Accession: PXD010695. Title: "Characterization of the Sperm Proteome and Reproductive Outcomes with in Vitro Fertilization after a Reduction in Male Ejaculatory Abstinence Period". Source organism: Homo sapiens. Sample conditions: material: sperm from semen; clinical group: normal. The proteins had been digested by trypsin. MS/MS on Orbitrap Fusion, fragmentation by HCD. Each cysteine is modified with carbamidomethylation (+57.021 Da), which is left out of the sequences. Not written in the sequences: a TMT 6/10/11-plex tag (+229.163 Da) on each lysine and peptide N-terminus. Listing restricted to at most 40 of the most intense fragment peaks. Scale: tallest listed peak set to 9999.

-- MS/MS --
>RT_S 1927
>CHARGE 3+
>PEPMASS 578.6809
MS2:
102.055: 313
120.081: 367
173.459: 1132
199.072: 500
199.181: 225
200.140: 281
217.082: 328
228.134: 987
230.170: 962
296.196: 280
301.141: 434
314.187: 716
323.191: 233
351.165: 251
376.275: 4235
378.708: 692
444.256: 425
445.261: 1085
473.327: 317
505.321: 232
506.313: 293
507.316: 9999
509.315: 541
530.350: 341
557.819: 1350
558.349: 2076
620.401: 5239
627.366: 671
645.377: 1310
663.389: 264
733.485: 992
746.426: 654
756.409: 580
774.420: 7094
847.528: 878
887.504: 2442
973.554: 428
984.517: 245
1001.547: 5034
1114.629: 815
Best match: SQISELNLLMK - secure, 99%
PTMs: only the fixed ones
Calculated mass: 1733.0163 Da
Mass error: +2.6 ppm
Matched intensity: 86%
Backbone bonds with an ion: 9 of 10
Protein match: E3 ubiquitin-protein ligase TRIM36 (TRIM36, Q9NQ86)
Location: 276-286
Organism: Homo sapiens
Residues the ladder does not order: S1-Q2
What each peak is: immonium E = 102.055, internal SE-H2O = 199.072, internal LN-CO = 200.140, internal SE = 217.082, internal LN = 228.134, tag ion = 230.170, y1 = 376.275, b2 = 445.261, y2 = 507.316, a3 = 530.350, b3 = 558.349, y3 = 620.401, b4-H2O = 627.366, b4 = 645.377, y4 = 733.485, a5 = 746.426, b5-H2O = 756.409, b5 = 774.420, y5 = 847.528, b6 = 887.504, a7 = 973.554, b7-NH3 = 984.517, b7 = 1001.547, b8 = 1114.629